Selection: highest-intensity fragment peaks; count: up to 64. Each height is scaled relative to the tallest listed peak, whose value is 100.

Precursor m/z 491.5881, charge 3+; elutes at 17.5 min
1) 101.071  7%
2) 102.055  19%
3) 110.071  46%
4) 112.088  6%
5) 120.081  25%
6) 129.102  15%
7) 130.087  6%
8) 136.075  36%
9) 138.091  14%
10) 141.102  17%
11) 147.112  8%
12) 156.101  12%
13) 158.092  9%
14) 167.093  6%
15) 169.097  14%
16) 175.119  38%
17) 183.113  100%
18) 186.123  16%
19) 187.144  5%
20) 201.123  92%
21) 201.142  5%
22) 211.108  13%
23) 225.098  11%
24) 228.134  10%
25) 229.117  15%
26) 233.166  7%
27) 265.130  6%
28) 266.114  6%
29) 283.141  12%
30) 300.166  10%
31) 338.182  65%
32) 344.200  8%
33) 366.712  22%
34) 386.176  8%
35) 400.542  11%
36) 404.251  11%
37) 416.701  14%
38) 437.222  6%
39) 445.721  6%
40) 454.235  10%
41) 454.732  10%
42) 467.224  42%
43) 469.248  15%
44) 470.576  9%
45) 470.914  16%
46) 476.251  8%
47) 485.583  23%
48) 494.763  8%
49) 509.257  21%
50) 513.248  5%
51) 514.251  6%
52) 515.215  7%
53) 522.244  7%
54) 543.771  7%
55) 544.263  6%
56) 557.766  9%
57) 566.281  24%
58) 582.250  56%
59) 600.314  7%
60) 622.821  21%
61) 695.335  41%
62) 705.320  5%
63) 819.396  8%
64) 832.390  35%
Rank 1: EVLNK[Carbamidomethyl]HIDEYR
Match probability: 0.90
Mods: carbamidomethylation on K5; Monoisotopic mass: 1471.7419 Da; Cleavages seen: 9 of 10; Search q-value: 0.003; Neutral mass: 1471.742 Da
Marked peaks: 201.123: a2; 338.182: y2; 582.250: y4; 110.071: H immonium; 467.224: y3; 695.335: y5; 175.119: y1; 136.075: Y immonium; 832.390: y6; 566.281: y8++; 485.583: parent-H2O+++; 622.821: y9++; 509.257: y7++; 102.055: a1; 229.117: b2; 416.701: y6++; 211.108: b2-H2O; 228.134: int(LN); 300.166: int(NK[Carbamidomethyl]); 158.092: y1-NH3; 557.766: y8-NH3++; 494.763: b8-H2O++; 112.088: R-NH3 immonium; 437.222: int(NK[Carbamidomethyl]H)

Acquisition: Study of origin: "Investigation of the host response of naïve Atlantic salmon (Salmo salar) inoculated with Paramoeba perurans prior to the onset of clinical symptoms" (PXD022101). Sample: Salmo salar. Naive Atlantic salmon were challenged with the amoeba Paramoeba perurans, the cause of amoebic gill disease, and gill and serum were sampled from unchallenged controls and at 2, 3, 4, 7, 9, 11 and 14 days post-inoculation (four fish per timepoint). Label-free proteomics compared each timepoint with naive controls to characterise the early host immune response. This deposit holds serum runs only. Sample conditions: material: blood serum. Protease used: trypsin. Precursors were fragmented using HCD; instrument: Q Exactive.